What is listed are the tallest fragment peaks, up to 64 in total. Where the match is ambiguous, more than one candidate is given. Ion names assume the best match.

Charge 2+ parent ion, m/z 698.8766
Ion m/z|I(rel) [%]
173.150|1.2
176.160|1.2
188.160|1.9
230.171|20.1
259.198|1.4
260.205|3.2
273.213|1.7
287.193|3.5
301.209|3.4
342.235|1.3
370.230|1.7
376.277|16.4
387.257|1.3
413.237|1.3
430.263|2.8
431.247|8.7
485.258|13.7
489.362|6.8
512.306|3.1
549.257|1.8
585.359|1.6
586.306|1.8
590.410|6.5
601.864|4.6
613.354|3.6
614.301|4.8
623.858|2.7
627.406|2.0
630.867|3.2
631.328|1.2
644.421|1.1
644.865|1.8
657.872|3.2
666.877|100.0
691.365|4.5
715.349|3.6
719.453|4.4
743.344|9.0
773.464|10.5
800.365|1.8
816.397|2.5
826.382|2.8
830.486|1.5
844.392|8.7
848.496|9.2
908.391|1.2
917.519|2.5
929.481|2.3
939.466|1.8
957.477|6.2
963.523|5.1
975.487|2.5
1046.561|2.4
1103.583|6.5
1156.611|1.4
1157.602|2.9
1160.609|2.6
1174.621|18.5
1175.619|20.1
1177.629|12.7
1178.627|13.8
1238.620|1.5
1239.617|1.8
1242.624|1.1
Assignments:
  230.17 intact tag
  259.20 a1
  287.19 b1
  370.23 b2-CH4SO
  376.28 y1
  485.26 b3-CH4SO
  489.36 y2
  549.26 b3
  590.41 y3
  614.30 b4-CH4SO
  666.88 parent-CH4SO^2
  719.45 y4
  743.34 b5-CH4SO
  830.49 y5-H2O
  844.39 b6-CH4SO
  848.50 y5
  908.39 b6
  957.48 b7-CH4SO
  963.52 y6
  1046.56 y7-CH4SO
Best hit: [TMT6plex]-GM[Oxidation]DEETIK[TMT6plex], probability 0.90
Modifications: a TMT 6/10/11-plex tag on the N-terminus, oxidation on M2 and a TMT 6/10/11-plex tag on K8 | Elemental formula: C53[13C]8H103N11[15N]2O21S | Bond coverage: 7 of 7 | Taxon: Desulfitobacterium hafniense | Observed mass: 1395.739 Da | Stretches of unproven order: none

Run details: Sample species: Desulfitobacterium hafniense DCB-2. Sample conditions: strain: DCB-2; material: cells; extract: OFF-Gel peptide fraction; fraction: 01. Digestion of the proteins employed trypsin. Peptides were fragmented with HCD and the spectra were recorded on Orbitrap Fusion Lumos.